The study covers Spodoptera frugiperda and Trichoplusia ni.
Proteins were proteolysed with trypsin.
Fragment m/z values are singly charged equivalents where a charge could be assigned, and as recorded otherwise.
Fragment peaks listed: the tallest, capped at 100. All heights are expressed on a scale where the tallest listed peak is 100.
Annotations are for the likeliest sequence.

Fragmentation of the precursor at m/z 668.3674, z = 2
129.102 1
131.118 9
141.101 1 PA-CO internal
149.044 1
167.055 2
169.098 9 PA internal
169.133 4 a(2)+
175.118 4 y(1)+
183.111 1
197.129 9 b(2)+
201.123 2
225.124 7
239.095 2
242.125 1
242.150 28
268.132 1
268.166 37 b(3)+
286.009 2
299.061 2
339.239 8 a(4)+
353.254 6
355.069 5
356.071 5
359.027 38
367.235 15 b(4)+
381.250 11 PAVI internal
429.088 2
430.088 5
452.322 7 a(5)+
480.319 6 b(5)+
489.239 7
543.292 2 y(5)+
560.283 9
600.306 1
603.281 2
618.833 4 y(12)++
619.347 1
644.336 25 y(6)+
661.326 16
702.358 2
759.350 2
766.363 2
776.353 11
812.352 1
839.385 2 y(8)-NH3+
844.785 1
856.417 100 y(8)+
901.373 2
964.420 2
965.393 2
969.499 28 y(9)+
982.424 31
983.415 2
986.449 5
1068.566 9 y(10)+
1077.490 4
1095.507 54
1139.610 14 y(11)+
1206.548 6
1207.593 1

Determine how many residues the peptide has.
It has 13 residues.

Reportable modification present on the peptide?
No modifications to list.

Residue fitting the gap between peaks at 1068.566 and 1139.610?
The residue matching the gap of 71.044 is alanine (A), residue mass 71.037.

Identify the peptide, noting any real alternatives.
VPAVIPDTPSPSR (confidence 0.99)

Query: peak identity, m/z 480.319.
m/z 480.319 is identified as b(5)+, representing the first 5 residues (VPAVI), charge 1+.

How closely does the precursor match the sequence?
The calculated m/z equals 668.3670; accordingly, the error equals +0.6 ppm.